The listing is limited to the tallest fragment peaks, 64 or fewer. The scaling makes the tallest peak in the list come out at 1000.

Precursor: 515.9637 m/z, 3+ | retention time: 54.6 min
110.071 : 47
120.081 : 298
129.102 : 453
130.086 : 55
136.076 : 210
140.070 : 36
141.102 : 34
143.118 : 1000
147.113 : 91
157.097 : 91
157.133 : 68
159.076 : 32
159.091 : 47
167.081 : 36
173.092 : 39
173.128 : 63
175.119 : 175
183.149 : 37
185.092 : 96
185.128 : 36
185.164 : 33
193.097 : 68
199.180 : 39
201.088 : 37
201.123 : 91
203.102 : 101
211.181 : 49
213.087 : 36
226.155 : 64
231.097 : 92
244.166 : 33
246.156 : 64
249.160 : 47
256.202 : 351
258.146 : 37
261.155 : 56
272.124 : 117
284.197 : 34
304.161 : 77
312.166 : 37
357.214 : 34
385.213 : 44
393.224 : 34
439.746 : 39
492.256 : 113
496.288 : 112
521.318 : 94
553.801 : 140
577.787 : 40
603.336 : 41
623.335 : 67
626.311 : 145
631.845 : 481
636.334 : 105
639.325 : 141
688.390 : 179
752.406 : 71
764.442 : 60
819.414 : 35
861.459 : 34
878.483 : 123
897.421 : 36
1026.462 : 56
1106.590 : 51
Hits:
1) [Carbamidomethyl]-IIGVDINKDKFAR, very likely
Mods: carbamidomethylation on the N-terminus
Monoisotopic mass: 1544.8675 Da
Intensity explained: 60%
Bond coverage: 11 of 12
Protein: Alcohol dehydrogenase class-3 (ADH5, P11766)
Observed mass: 1544.869 Da
Fragment annotation: imm(F) (120.081), GV-CO internal (129.102), a1 (143.118), GV internal (157.097), y1 (175.119), y2 (246.156), a2 (256.202), GVD internal (272.124), b2 (284.197), y3 (393.224), y7^2 (439.746), y8^2 (496.288), y4 (521.318), y9^2 (553.801), y10^2 (603.336), y11-NH3^2 (623.335), y11^2 (631.845), y12^2 (688.390), y6 (764.442), y7-NH3 (861.459), y7 (878.483), y9 (1106.590)

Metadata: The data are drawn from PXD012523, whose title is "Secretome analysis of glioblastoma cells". Derived from Homo sapiens. Conditions of this sample: strain: LN308 glioblastoma cell line; material: conditioned medium (secretome); medium: serum-free DMEM; extract: ethanol-precipitated proteins, tryptic digest. Protein digestion was performed with trypsin. Instrument = Q Exactive; fragmentation = HCD.